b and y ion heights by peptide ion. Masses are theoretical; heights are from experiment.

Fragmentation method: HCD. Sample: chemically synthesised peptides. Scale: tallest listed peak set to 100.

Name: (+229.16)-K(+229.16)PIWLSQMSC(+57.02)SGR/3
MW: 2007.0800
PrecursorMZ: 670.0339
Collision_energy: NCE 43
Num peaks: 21
175.119 100 y1
232.140 10 y2
294.218 54 b1^2+
319.172 10 y3
342.744 35 b2^2+
399.286 78 b3^2+
479.203 13 y4
492.326 65 b4^2+
548.868 33 b5^2+
566.235 30 y5
587.428 56 b1
592.384 27 b6^2+
656.413 17 b7^2+
697.276 25 y6
797.565 16 b3
825.334 13 y7
912.366 65 y8
1025.450 25 y9
1211.530 22 y10
1324.614 5 y11
1421.666 36 y12

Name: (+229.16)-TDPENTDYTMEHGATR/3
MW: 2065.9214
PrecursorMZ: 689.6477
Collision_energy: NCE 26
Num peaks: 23
175.119 23 y1
271.146 34 y5^2+
335.667 19 y6^2+
401.187 27 y7^2+
404.225 48 y4
446.245 100 b2
451.711 42 y8^2+
533.243 70 y9^2+
541.284 56 y5
590.756 13 y10^2+
670.327 54 y6
672.340 66 b4
786.383 40 b5
801.367 73 y7
811.349 83 y14^2+
832.359 21 b12^2+
860.870 15 b13^2+
887.431 22 b6
902.415 81 y8
1002.458 93 b7
1065.478 42 y9
1165.521 24 b8
1180.505 31 y10

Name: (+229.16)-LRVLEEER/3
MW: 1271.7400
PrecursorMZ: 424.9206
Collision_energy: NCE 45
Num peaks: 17
175.119 100 y1
250.181 26 b2^2+
299.716 4 b3^2+
304.162 30 y2
343.254 31 b1
356.258 7 b4^2+
420.779 10 b5^2+
433.204 18 y3
465.754 1 y7^2+
485.300 3 b6^2+
499.355 2 b2
562.247 23 y4
598.424 1 b3
675.331 21 y5
711.508 1 b4
774.399 12 y6
840.550 2 b5

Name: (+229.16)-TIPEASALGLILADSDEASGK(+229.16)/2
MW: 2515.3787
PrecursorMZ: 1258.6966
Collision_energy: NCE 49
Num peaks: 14
331.218 100 b1
376.276 13 y1
433.297 11 y2
444.302 35 b2
520.329 9 y3
591.366 5 y4
670.397 11 b4
720.409 4 y5
741.434 7 b5
828.466 9 b6
899.504 7 b7
1012.588 4 b8
1069.609 4 b9
1182.693 2 b10

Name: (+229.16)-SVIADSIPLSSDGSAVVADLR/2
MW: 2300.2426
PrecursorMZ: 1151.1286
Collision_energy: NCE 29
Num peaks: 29
175.119 11 y1
288.203 100 y2
317.202 11 b1
403.230 4 y3
416.271 30 b2
474.267 5 y4
529.355 31 b3
573.336 4 y5
600.392 18 b4
672.404 3 y6
715.419 64 b5
743.441 3 y7
802.451 50 b6
887.495 57 y9
915.535 74 b7
1002.521 4 y10
1012.588 3 b8
1089.553 6 y11
1125.672 8 b9
1176.585 9 y12
1289.670 3 y13
1386.722 97 y14
1414.763 17 b12
1499.806 6 y15
1586.838 27 y16
1701.865 8 y17
1728.922 3 b16
1772.902 9 y18
1885.987 7 y19

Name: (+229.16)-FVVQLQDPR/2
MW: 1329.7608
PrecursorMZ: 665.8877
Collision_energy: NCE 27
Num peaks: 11
175.119 2 y1
272.172 100 y2
377.239 3 b1
476.307 4 b2
575.375 4 b3
703.434 5 b4
816.518 3 b5
855.468 1 y7
944.577 2 b6
954.537 2 y8
1059.604 92 b7

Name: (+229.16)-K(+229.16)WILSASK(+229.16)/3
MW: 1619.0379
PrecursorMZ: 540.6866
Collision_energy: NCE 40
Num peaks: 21
294.218 57 b1^2+
376.276 37 y1
387.257 100 b2^2+
443.799 84 b3^2+
463.308 44 y2
500.341 39 b4^2+
534.345 39 y3
543.857 30 b5^2+
579.376 11 b6^2+
587.428 24 b1
621.377 88 y4
622.892 7 b7^2+
734.461 81 y5
773.507 14 b2
847.545 23 y6
886.591 14 b3
999.676 9 b4
1033.624 23 y7
1086.708 6 b5
1157.745 4 b6
1244.777 3 b7

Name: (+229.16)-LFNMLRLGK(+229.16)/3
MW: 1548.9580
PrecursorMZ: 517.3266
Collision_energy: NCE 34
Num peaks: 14
273.694 7 y3^2+
343.254 15 b1
351.745 10 y4^2+
376.276 17 y1
408.287 7 y5^2+
433.297 90 y2
473.807 4 y6^2+
490.323 11 b2
502.799 66 b6^2+
530.829 12 y7^2+
546.381 82 y3
604.366 100 b3
735.406 48 b4
848.490 10 b5